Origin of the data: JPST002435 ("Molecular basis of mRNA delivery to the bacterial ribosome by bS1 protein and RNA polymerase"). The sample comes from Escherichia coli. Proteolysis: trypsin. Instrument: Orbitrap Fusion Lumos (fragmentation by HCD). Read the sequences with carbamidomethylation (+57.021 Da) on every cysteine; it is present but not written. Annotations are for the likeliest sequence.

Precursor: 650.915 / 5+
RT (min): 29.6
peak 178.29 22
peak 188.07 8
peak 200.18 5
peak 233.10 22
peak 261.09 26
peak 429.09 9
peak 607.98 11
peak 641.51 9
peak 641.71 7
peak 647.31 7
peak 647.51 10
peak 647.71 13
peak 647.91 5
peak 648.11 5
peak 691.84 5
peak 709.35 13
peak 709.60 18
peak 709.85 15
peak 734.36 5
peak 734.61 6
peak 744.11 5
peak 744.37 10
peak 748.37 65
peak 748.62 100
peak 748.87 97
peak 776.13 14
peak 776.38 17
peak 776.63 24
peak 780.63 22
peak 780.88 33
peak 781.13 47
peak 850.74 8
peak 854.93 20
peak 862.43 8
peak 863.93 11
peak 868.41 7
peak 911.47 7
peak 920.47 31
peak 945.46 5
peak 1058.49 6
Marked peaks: 233.10 [a2], 261.09 [b2], 647.31 [p-H2O⁵⁺], 647.51 [p-NH3⁵⁺], 647.71 [p-NH3⁵⁺ iso1], 647.91 [p-NH3⁵⁺ iso2], 648.11 [p-NH3⁵⁺ iso3], 850.74 [y24³⁺], 862.43 [y9], 945.46 [y27³⁺]
Peptide matches:
  MEGVANVHLDALEHGDTIAFMHSVQDGAASK (confidence 0.60)
Precursor neutral mass: 3249.539 Da